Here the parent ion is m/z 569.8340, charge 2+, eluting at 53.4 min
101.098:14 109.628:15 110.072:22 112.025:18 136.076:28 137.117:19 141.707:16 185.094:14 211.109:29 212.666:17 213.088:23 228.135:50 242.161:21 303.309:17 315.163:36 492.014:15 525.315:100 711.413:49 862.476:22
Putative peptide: LNSLSVPSVSK(+8) 0.99
Formula: C43[13C]6H87N11[15N]2O17
Monoisotopic mass: 1137.6485 Da
Precursor mass error: +4.4 ppm
Share of listed intensity explained: 61%
Bonds covered: 5 of 10
What each peak is:
101.098 14 unknown
109.628 15 unknown
110.072 22 unknown
112.025 18 unknown
136.076 28 unknown
137.117 19 y1-H2O
141.707 16 unknown
185.094 14 int. PS
211.109 29 b2-NH3
212.666 17 unknown
213.088 23 unknown
228.135 50 b2
242.161 21 y2
303.309 17 unknown
315.163 36 b3
492.014 15 unknown
525.315 100 y5
711.413 49 b7
862.476 22 unknown

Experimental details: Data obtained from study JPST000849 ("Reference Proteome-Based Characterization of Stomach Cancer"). Sample origin: Homo sapiens. Sample conditions: strain: MKN-74; material: cells; health: stomach cancer; fraction: fraction 7. The digesting enzyme was trypsin. The instrument in this experiment was Q Exactive; ions were fragmented by HCD.